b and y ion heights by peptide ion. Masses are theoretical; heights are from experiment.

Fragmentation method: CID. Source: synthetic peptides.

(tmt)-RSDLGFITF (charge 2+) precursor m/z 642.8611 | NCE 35
267.134 34 y2
351.211 4 b4++
380.218 13 y3
386.271 6 b1
453.256 78 b6++
473.303 5 b2
509.798 96 b7++
560.322 100 b8++
588.330 74 b3
697.392 12 y6
701.414 9 b4
758.436 9 b5
905.504 55 b6
1018.588 65 b7
1119.636 6 b8

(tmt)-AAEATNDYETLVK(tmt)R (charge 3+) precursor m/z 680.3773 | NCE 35
266.692 1 y2++
301.207 7 b1
372.244 5 b2
372.768 1 y4++
423.292 20 y5++
487.813 3 y6++
501.287 14 b3
532.377 3 y2
569.345 100 y7++
572.324 10 b4
626.859 6 y8++
631.445 7 y3
673.372 7 b5
683.880 1 y9++
734.404 6 y10++
744.529 3 y4
769.922 19 y11++
787.415 6 b6
834.444 10 y12++
845.577 7 y5
869.962 22 y13++
902.442 55 b7
933.006 30 b13++
974.620 4 y6
1065.505 5 b8
1137.683 3 y7
1194.548 7 b9
1252.710 1 y8
1295.595 1 b10
1408.679 1 b11

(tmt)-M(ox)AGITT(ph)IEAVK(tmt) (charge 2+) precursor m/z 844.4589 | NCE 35
376.276 84 y1
377.206 28 b1
448.243 14 b2
475.344 18 y2
485.265 6 y6++
505.264 9 b3
546.381 47 y3
592.330 2 y8++
618.348 21 b4
620.841 4 y9++
675.424 59 y4
719.396 22 b5
788.508 100 y5
900.410 1 b6
969.522 9 y6
1013.494 7 b7
1070.570 11 y7
1142.537 26 b8
1183.654 4 y8
1213.574 12 b9
1240.675 13 y9
1311.712 21 y10
1312.642 49 b10

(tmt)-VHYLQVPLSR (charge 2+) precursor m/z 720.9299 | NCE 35
262.151 2 y2
329.239 42 b1
375.235 1 y3
435.755 17 b5++
466.298 27 b2
472.288 39 y4
485.290 7 b6++
533.816 1 b7++
556.814 22 y9++
571.356 12 y5
590.358 3 b8++
629.361 25 b3
633.874 2 b9++
699.415 30 y6
742.445 15 b4
812.499 44 y7
870.503 41 b5
969.572 58 b6
975.562 55 y8
1066.625 3 b7
1112.621 100 y9
1179.709 4 b8
1266.741 5 b9

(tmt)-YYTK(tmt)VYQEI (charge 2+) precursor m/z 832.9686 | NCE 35
393.234 10 b1
507.805 22 b4++
556.297 9 b2
557.339 39 b5++
638.871 48 b6++
657.345 5 b3
702.900 100 b7++
767.421 86 b8++
1008.593 7 y6
1014.602 8 b4
1109.640 12 y7
1113.671 10 b5
1272.704 17 y8
1276.734 8 b6
1404.793 1 b7

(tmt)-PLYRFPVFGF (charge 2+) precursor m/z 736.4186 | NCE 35
223.108 3 y2
327.223 3 b1
370.176 9 y3
440.307 23 b2
453.774 9 b5++
469.245 2 y4
502.300 14 b6++
516.769 2 y8++
551.834 56 b7++
566.297 15 y5
573.311 1 y9++
603.370 21 b3
625.368 100 b8++
653.879 90 b9++
713.366 26 y6
759.471 20 b4
869.467 20 y7
906.540 15 b5
1003.593 4 b6
1032.530 27 y8
1102.661 31 b7
1145.614 15 y9
1249.729 5 b8
1306.751 2 b9

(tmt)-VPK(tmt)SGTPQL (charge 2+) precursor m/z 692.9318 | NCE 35
329.239 38 b1
357.213 15 y3
435.794 4 b4++
458.261 1 y4
464.305 5 b5++
515.282 40 y5
528.816 11 y8++
563.355 2 b7++
627.385 64 b8++
783.549 3 b3
870.581 2 b4
927.603 3 b5
959.572 1 y7
1028.651 27 b6
1056.625 100 y8

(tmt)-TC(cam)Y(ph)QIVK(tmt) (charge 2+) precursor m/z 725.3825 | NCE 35
331.218 1 b1
376.276 9 y1
475.344 4 y2
588.428 2 y3
716.487 100 y4
862.337 1 b4
975.421 3 b5
1074.489 6 b6
1119.547 1 y6

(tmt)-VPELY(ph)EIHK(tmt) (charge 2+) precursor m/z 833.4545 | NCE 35
329.239 42 b1
376.276 21 y1
378.234 2 y4++
426.291 2 b2
513.335 13 y2
555.334 11 b3
556.291 6 y6++
620.812 6 y7++
626.419 9 y3
645.820 2 b8++
668.418 5 b4
669.339 46 y8++
755.461 15 y4
911.448 2 b5
998.491 4 y5
1040.490 8 b6
1111.575 11 y6
1153.574 10 b7
1240.618 14 y7
1290.633 16 b8
1337.670 100 y8

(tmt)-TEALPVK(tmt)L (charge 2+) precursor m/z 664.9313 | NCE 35
331.218 9 b1
343.244 1 y4++
460.260 32 b2
489.360 18 y2
499.826 4 y7++
531.298 47 b3
588.428 5 y3
599.384 71 b7++
644.382 70 b4
685.481 100 y4
741.434 3 b5
798.565 22 y5
840.503 9 b6
869.602 30 y6
998.645 14 y7

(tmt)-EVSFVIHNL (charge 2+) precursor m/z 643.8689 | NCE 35
246.145 3 y2
248.648 1 y4++
359.213 3 b1
383.204 23 y3
458.281 2 b2
496.288 7 y4
521.300 81 b7++
545.313 2 b3
578.322 42 b8++
595.356 2 y5
692.382 11 b4
791.450 44 b5
829.457 1 y7
904.534 100 b6
928.525 2 y8
1041.593 5 b7

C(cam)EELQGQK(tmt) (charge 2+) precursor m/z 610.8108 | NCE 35
290.081 3 b2
376.276 10 y1
401.753 1 y5++
419.123 8 b3
504.334 4 y2
532.207 9 b4
561.356 100 y3
660.266 8 b5
689.414 9 y4
717.287 2 b6
802.498 4 y5
845.346 3 b7
931.541 3 y6